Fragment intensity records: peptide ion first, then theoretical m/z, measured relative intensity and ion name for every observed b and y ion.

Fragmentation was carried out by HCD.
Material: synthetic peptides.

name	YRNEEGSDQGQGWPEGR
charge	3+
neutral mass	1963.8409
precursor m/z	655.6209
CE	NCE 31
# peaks
(175.12, 2) "y1"
(229.62, 17) "y4^2"
(232.14, 19) "y2"
(320.17, 3) "b2"
(322.66, 2) "y5^2"
(361.18, 6) "y3"
(375.16, 1) "b6^2"
(418.68, 1) "b7^2"
(434.21, 1) "b3"
(458.24, 100) "y4"
(476.19, 7) "b8^2"
(540.22, 3) "b9^2"
(563.26, 7) "b4"
(568.73, 7) "b10^2"
(632.76, 2) "b11^2"
(644.32, 14) "y5"
(661.27, 6) "b12^2"
(692.30, 17) "b5"
(701.34, 65) "y6"
(749.32, 9) "b6"
(754.31, 3) "b13^2"
(829.40, 8) "y7"
(836.35, 12) "b7"
(886.42, 25) "y8"
(951.38, 29) "b8"
(1014.48, 1) "y9"
(1079.44, 12) "b9"
(1136.46, 9) "b10"
(1264.52, 4) "b11"
(1321.54, 11) "b12"

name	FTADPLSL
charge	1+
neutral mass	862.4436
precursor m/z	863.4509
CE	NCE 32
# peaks
(132.10, 1) "y1"
(219.13, 23) "y2"
(249.12, 38) "b2"
(320.16, 4) "b3"
(332.22, 11) "y3"
(429.27, 100) "y4"
(435.19, 53) "b4"
(532.24, 22) "b5"
(544.30, 8) "y5"
(615.33, 1) "y6"
(645.32, 19) "b6"
(716.38, 1) "y7"
(732.36, 9) "b7"

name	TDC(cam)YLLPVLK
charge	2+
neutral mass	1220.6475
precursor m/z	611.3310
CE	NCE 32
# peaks
(147.11, 23) "y1"
(217.08, 26) "b2"
(260.20, 25) "y2"
(359.27, 4) "y3"
(377.11, 25) "b3"
(456.32, 100) "y4"
(503.29, 16) "y8^2"
(540.18, 5) "b4"
(569.40, 40) "y5"
(653.26, 5) "b5"
(682.49, 50) "y6"
(845.55, 29) "y7"
(1005.58, 18) "y8"
(1120.61, 4) "y9"

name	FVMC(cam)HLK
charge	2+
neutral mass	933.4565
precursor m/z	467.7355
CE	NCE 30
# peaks
(147.11, 5) "y1"
(247.14, 19) "b2"
(260.20, 4) "y2"
(344.67, 5) "y5^2"
(378.18, 1) "b3"
(394.20, 6) "y6^2"
(397.26, 15) "y3"
(557.29, 20) "y4"
(675.27, 1) "b5"
(688.33, 100) "y5"
(787.40, 24) "y6"